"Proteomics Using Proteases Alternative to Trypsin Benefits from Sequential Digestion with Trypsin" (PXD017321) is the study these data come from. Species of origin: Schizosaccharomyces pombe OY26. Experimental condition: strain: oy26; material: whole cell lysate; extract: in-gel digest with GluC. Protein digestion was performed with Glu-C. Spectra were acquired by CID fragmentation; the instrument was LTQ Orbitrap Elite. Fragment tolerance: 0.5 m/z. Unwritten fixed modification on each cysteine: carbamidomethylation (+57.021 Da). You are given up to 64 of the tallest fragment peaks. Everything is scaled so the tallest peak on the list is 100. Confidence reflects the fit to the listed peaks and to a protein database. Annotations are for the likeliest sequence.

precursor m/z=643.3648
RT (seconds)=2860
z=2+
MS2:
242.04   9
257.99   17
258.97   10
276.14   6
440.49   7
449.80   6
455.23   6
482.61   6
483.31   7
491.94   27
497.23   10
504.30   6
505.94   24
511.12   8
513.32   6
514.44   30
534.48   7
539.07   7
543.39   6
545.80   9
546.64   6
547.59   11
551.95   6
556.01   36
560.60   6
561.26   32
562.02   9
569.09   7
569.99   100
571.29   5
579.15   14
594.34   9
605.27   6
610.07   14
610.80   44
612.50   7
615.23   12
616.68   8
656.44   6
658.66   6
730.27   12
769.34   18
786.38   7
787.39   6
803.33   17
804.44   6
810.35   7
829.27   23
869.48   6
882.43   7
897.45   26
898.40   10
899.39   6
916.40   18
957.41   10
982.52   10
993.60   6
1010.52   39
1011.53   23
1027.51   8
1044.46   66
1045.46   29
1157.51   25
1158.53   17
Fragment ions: 276.14 (y2); 803.33 (y8); 916.40 (y9); 1044.46 (y11); 1157.51 (y12); 579.15 (y12²⁺); 242.04 (b2); 483.31 (b5); 810.35 (b9); 897.45 (b10); 1010.52 (b11); 505.94 (b11²⁺); 569.99 (b12²⁺); 257.99 (y2-H2O); 786.38 (y8-NH3); 1027.51 (y11-NH3); 993.60 (b11-NH3); 455.23 (a5); 869.48 (a10); 982.52 (a11); 804.44 (y8 isotope); 1011.53 (b11 isotope); 1045.46 (y11 isotope); 1158.53 (y12 isotope)
Sequences that fit:
- KLGAIRGGGSLQE, probability 0.99
Molecular formula: C54H96N18O18; Calculated monoisotopic mass: 1284.7150 Da; Mass error: +0.0 ppm; Bond coverage: 8 of 12; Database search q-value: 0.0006; Taxon: Schizosaccharomyces pombe; Precursor neutral mass: 1284.715 Da